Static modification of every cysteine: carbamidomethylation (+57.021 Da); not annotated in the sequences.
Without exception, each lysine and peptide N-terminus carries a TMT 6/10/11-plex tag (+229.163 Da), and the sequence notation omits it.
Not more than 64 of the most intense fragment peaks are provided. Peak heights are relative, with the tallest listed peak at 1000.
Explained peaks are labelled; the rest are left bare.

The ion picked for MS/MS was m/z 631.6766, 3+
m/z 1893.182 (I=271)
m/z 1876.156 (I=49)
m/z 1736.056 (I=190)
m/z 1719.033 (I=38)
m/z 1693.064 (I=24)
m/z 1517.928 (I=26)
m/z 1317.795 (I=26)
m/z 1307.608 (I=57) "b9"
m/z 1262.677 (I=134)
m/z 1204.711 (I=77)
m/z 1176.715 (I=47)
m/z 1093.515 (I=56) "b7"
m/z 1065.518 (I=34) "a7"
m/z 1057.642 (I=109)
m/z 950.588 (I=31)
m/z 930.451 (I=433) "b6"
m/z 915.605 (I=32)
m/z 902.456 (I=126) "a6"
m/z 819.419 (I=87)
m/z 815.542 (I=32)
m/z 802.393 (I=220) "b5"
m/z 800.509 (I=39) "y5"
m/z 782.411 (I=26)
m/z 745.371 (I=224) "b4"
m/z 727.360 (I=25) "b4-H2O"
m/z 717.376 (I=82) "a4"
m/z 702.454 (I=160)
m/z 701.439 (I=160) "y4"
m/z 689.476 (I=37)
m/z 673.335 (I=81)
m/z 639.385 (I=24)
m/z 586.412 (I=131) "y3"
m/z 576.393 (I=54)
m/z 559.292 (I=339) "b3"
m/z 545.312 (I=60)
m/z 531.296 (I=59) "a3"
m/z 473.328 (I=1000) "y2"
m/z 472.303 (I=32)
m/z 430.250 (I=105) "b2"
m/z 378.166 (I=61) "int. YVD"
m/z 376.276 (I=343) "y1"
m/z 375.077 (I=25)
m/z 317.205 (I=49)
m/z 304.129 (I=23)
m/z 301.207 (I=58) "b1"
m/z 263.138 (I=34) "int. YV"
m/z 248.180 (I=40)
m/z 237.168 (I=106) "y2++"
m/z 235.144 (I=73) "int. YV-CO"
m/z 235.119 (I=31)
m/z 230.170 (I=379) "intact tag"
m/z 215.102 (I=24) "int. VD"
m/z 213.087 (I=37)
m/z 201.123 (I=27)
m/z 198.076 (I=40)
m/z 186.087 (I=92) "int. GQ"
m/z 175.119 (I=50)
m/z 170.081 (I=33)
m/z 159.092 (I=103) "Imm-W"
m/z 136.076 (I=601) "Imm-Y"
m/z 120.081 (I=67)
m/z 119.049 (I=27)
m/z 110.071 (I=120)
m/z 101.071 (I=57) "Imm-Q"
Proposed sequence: AEEWGQYVDLPK
Reliability: 0.99
Mods: only the fixed ones
Elemental formula: C82[13C]8H135N17[15N]2O25
Calculated mass: 1892.0086 Da
Intensity explained: 69%
Backbone bonds with an ion: 11 of 11
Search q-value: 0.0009
From protein: Isochorismatase domain-containing protein 1 (ISOC1, Q96CN7)
Termini: one end was not made by the enzyme
Order taken from the database: none

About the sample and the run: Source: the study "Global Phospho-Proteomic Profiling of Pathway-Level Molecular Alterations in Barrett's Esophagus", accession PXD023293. Organism(s): Homo sapiens. Sample conditions: material: esophageal biopsy; multiplexed: Barrett's esophagus, paired adjacent normal and non-Barrett's control biopsies. The proteins were cleaved with trypsin. The spectra were recorded on Q Exactive HF-X. Processing: isotope clusters collapsed and converted to charge 1; other peaks left as measured.